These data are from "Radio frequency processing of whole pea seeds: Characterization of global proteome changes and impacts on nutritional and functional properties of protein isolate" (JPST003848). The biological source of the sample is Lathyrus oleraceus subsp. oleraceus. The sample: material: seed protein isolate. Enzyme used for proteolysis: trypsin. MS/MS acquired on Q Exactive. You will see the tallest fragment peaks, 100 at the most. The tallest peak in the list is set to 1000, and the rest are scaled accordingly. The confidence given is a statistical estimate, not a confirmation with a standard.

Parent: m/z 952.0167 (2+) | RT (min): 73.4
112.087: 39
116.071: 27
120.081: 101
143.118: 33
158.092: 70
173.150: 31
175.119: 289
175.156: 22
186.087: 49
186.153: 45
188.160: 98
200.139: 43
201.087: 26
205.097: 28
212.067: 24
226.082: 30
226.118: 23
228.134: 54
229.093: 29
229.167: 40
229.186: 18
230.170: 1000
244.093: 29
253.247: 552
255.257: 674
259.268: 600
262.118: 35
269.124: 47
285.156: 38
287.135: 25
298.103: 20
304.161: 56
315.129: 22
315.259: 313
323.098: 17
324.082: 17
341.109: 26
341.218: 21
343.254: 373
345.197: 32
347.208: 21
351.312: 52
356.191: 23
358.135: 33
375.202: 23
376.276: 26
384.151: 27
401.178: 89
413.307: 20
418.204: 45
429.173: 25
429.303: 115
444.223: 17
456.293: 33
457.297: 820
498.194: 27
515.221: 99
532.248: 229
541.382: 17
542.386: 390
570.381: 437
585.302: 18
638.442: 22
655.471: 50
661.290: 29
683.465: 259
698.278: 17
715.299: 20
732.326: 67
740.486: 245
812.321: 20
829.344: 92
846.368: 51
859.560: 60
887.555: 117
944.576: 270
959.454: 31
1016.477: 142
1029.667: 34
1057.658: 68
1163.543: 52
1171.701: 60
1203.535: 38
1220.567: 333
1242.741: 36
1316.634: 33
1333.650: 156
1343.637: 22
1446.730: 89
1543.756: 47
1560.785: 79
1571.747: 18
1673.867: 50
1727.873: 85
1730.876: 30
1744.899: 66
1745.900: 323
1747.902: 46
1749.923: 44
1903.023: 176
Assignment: (tmt)-LNLLGFGINAENNER - 0.50; or (tmt)-LNLIGFGINAENNER - 0.50
These differ only by I and L, which have the same mass.
Neutral mass: 1902.019 Da
Assignments (top candidate): {"112.09": "imm(R-NH3)", "120.08": "imm(F)", "158.09": "y1-NH3", "175.12": "y1", "186.09": "internal NA", "200.14": "internal NL-CO", "201.09": "internal AE", "205.10": "internal GF", "226.08": "internal EN-H2O", "228.13": "internal NL", "229.09": "internal NN", "230.17": "tag ion", "244.09": "internal EN", "262.12": "internal GFG", "285.16": "internal GIN", "287.14": "y2-NH3", "304.16": "y2", "315.13": "internal NAE", "315.26": "a1", "341.22": "internal NLL", "343.25": "b1", "356.19": "internal GINA", "358.14": "internal ENN", "375.20": "internal LGFG", "401.18": "y3-NH3", "418.20": "y3", "429.17": "internal NAEN", "429.30": "a2", "457.30": "b2", "515.22": "y4-NH3", "532.25": "y4", "542.39": "a3", "570.38": "b3", "655.47": "a4", "661.29": "y5", "683.47": "b4", "715.30": "y6-NH3", "732.33": "y6", "740.49": "b5", "829.34": "y7-NH3", "846.37": "y7", "859.56": "a6", "887.56": "b6", "944.58": "b7", "959.45": "y8", "1016.48": "y9", "1029.67": "a8", "1057.66": "b8", "1163.54": "y10", "1171.70": "b9", "1203.54": "y11-NH3", "1220.57": "y11", "1242.74": "b10", "1316.63": "y12-NH3", "1333.65": "y12", "1446.73": "y13", "1543.76": "y14-NH3", "1560.79": "y14", "1903.02": "p"}